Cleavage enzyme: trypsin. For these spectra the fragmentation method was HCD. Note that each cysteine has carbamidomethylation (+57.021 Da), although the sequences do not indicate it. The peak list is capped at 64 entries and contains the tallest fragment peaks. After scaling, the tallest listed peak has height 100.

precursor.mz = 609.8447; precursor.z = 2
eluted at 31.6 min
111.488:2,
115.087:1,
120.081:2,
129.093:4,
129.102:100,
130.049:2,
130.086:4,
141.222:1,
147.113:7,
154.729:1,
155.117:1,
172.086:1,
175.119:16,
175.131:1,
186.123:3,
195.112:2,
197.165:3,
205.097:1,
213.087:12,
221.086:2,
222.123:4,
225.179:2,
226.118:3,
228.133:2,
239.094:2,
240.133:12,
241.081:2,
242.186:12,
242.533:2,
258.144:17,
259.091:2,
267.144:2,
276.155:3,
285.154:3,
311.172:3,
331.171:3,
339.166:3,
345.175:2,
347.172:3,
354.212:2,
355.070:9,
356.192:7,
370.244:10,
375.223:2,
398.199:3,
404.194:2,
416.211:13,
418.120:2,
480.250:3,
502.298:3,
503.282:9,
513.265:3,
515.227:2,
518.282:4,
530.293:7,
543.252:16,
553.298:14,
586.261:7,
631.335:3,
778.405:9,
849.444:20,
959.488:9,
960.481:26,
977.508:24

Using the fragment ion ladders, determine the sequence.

Precursor at m/z 609.8447 and 2+, hence neutral mass 1217.675 Da.

Start at 19.018 (water plus a proton) and follow the y series from the C-terminus:
y1 147.113: +128.095 = K
y2 276.155: +129.042 = tentatively E
y3 375.223: +99.068 = V
y ion 503.282: +128.059 = a gap consistent with Q, or A + G
y ion 631.335: +128.053 = Q
y ion 778.405: +147.070 = F
y ion 849.444: +71.039 = A
y ion 977.508: +128.064 = Q
The gap from the last y ion to the whole peptide (MH+) is 241.17, which corresponds to a gap consistent with K + L/I

We read the b series from the N-terminus, starting from a proton (1.007):
b2 242.186: +241.179 = a gap consistent with K + L/I
b3 370.244: +128.058 = Q

Combined: [241.179 Da]QAFQ[128.059 Da]V[129.042 Da]K. These steps give only the mass of each gap.

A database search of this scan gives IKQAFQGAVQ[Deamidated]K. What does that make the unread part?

Gap 241.179 -> IK (241.179)
Gap 128.059 -> GA (128.059)
Gap 129.042 -> Q[Deamidated] (129.043)
The peptide's calculated mass is 1217.677 Da.

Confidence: confident
Assigned peaks: 129.102 = y1-H2O, 960.481 = y9-NH3, 977.508 = y9, 849.444 = y8, 258.144 = y2-H2O, 553.298 = y10 2+, 242.186 = b2, 370.244 = b3, 778.405 = y7, 503.282 = y5, 147.113 = y1, 356.192 = internal-QGAV, 130.086 = y1-NH3, 276.155 = y2, 347.172 = internal-QAF, 631.335 = y6, 375.223 = y3, 404.194 = internal-AFQG, 120.081 = F immonium, 228.133 = internal-GAV